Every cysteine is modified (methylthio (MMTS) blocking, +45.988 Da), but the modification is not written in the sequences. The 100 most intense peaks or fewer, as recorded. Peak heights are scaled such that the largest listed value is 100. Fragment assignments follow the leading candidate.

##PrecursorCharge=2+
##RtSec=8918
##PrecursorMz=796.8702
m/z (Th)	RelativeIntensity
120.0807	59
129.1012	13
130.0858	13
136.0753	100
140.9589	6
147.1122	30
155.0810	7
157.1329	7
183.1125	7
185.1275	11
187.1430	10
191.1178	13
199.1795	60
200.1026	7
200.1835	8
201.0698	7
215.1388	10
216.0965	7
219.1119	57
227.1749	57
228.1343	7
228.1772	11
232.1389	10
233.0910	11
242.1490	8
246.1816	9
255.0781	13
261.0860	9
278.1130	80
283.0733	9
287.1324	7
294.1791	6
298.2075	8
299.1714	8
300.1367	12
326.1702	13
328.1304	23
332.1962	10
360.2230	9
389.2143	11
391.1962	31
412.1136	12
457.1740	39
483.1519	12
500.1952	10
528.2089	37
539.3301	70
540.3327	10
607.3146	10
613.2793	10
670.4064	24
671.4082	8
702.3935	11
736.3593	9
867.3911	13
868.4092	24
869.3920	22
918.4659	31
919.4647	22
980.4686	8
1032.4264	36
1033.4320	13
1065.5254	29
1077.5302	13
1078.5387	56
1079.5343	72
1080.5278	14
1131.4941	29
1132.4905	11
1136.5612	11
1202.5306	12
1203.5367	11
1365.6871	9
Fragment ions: 147.1122 is y1+, 294.1791 is y2+, 500.1952 is y4+, 613.2793 is y5+, 1032.4264 is y9+, 1131.4941 is y10+, 1202.5306 is y11+, 278.1130 is b2+, 391.1962 is b3+, 129.1012 is y1-H2O+, 130.0858 is y1-NH3+, 261.0860 is b2-NH3+, 299.1714 is internal NLA, 120.0807 is imm. F, 136.0753 is imm. Y, 1033.4320 is y9+ M+1, 1132.4905 is y10+ M+1, 1203.5367 is y11+ M+1
Best candidate: YNLAVSSMNIGCFK, 0.99
Molecular formula: C69H109N17O20S3; Calculated mass: 1591.7197 Da; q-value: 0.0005; Protein: Peroxisomal targeting signal receptor (PEX5, P35056); Protein's organism: Saccharomyces cerevisiae; Measured neutral mass: 1591.726 Da; Residues the ladder does not order: Y1-N2, S6-N9, G11-C12

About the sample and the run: The sample comes from Saccharomyces cerevisiae. Conditions of this sample: material: whole cell lysate, affinity pulldown eluate; medium: YPD; time: mid-exponential phase. Cleavage enzyme: trypsin. Acquisition instrument: Q Exactive.